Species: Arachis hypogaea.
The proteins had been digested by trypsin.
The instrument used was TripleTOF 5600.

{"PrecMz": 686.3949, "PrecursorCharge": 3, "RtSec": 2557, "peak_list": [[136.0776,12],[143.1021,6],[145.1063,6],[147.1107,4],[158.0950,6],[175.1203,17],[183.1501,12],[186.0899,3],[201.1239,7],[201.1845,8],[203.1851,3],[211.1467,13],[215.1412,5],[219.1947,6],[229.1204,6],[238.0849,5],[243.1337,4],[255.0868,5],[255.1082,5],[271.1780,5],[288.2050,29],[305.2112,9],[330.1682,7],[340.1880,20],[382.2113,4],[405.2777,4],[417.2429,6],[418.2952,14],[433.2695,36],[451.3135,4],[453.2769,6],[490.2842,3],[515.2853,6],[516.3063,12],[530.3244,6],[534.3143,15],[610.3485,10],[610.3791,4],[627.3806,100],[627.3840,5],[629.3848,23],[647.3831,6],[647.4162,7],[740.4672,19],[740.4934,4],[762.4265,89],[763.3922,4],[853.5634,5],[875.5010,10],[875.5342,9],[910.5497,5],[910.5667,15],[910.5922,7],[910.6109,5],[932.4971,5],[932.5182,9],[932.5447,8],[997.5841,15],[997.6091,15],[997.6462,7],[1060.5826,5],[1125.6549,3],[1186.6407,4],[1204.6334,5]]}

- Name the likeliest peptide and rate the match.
  (+304.21)-QTLDLGQSGLIPLEIR
Estimated confidence: firm, 99%

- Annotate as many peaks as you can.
  158.0950 y(1)-NH3; 175.1203 y(1); 243.1337 internal-LE; 271.1780 y(2)-NH3; 288.2050 y(2); 305.2112 cleaved tag; 340.1880 internal-PLE; 405.2777 a(1); 417.2429 y(3); 433.2695 b(1); 516.3063 b(2)-H2O; 530.3244 y(4); 534.3143 b(2); 610.3485 y(5)-NH3; 627.3840 y(5); 629.3848 b(3)-H2O; 740.4672 y(6); 762.4265 b(4); 853.5634 y(7); 875.5010 b(5); 910.5667 y(8); 932.5447 b(6); 997.6091 y(9); 1060.5826 b(7); 1125.6549 y(10); 1186.6407 b(9)-H2O; 1204.6334 b(9)

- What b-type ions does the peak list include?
  b1, b2, b4, b5, b6, b7 and b9.